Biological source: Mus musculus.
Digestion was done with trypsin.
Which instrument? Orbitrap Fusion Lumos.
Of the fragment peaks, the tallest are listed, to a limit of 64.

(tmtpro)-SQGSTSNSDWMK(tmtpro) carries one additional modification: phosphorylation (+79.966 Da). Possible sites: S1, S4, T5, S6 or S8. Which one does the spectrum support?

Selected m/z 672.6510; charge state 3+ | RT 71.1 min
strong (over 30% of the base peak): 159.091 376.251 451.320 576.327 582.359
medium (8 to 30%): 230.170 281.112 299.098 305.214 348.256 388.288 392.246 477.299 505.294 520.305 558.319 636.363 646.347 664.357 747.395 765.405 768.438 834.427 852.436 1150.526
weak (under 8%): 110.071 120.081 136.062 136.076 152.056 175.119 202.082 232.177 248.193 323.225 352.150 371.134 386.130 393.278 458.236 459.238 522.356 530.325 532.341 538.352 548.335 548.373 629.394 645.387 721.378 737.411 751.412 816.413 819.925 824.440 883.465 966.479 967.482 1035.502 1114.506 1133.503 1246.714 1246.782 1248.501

So it is S8: (tmtpro)-SQGSTSNS(ph)DWMK(tmtpro). The site that agrees with b6+ at 852.436 and b7+ at 966.479 is S8 and not S6. The observation of b5+ at 765.405, b6+ at 852.436 and b7+ at 966.479 is consistent with S8 and inconsistent with T5. ion(s): b4+ at 664.357, b5+ at 765.405 and b6+ at 852.436 | fits: S8 | does not fit: S4.

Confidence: 99%
Peak annotations: 159.091 -> imm. W, 202.082 -> int. SN, 305.214 -> tag ion, 392.246 -> b1+, 451.320 -> y1+, 520.305 -> b2+, 582.359 -> y2+, 636.363 -> a4+, 646.347 -> b4-H2O+, 664.357 -> b4+, 737.411 -> a5+, 747.395 -> b5-H2O+, 751.412 -> y3-NH3+, 765.405 -> b5+, 768.438 -> y3+, 824.440 -> a6+, 834.427 -> b6-H2O+, 852.436 -> b6+, 883.465 -> y4+, 966.479 -> b7+, 1035.502 -> b8-H3PO4+, 1150.526 -> b9-H3PO4+, 1248.501 -> b9+